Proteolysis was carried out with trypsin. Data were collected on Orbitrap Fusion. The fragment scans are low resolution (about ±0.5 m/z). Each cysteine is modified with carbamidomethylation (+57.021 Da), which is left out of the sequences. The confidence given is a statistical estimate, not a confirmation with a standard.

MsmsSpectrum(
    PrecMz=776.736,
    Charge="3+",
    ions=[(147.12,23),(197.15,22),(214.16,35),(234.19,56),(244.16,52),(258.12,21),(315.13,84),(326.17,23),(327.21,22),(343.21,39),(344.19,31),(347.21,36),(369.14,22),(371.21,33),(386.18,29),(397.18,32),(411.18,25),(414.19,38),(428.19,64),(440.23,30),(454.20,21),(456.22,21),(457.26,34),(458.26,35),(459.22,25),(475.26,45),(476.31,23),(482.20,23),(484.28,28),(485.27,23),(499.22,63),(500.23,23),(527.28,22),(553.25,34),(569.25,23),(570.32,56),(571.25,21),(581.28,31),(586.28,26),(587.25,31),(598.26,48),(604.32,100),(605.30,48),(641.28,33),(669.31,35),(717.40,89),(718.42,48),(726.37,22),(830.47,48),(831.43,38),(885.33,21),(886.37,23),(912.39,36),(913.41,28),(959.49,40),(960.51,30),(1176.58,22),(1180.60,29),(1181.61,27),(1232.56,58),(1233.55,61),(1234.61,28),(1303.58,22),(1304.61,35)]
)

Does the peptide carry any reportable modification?
None to report.

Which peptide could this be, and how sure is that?
VNEALAAGADLAGSEELIEQISK
Match confidence: 99%

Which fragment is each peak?
147.12: y1
197.15: b2-17
214.16: b2
234.19: y2
315.13: a3
343.21: b3
347.21: y3
386.18: a4
397.18: b4-17
414.19: b4
475.26: y4
527.28: b5
581.28: b6-17
586.28: y5-18
598.26: b6
604.32: y5
605.30: y5 isotope
669.31: b7
717.40: y6
718.42: y6 isotope
726.37: b8
830.47: y7
912.39: b10
959.49: y8
960.51: y8 isotope
1232.56: y11
1303.58: y12

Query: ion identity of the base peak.
The signal at m/z 604.32 is annotated y5: the last 5 residues (EQISK), charge 1+.

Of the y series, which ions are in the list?
y1, y2, y3, y4, y5, y6, y7, y8, y11 and y12.